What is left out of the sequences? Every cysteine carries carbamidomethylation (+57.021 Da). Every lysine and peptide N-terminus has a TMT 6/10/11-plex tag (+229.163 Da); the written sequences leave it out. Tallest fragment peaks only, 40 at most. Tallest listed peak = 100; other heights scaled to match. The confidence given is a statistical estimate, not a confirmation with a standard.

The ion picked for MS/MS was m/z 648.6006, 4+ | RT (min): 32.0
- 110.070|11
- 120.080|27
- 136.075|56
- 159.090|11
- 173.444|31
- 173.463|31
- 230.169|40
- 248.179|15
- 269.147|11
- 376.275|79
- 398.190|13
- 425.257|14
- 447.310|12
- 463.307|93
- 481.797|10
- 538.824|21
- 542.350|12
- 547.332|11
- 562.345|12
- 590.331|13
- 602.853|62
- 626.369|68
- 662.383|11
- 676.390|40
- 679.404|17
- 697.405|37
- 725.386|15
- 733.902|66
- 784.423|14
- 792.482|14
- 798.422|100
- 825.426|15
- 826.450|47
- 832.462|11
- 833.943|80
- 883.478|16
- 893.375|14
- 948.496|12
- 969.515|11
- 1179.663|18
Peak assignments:
376.275	y_1
463.307	y_2
626.369	y_3
697.405	y_4
826.450	y_5
542.350	b_4
679.404	b_5
792.482	b_6
425.257	b_7++
481.797	b_8++
538.824	b_9++
602.853	b_10++
676.390	b_11++
733.902	b_12++
798.422	b_13++
833.943	b_14++
883.478	b_15++
948.496	y_15-NH3++
725.386	b_12-NH3++
825.426	b_14-NH3++
110.070	imm H
120.080	imm F
136.075	imm Y
230.169	whole tag
Proposed peptide: LGAAHLGLNQFDEAVEAYSK
Estimated confidence: high
Modified residues: only the fixed ones; Calculated mass: 2590.3797 Da; Explained intensity: 80%; Neutral mass: 2590.373 Da

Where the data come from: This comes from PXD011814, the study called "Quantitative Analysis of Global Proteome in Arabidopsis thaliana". The sample originates from Arabidopsis thaliana. Cleaved with trypsin. Spectra were acquired by HCD fragmentation; the instrument was Q Exactive.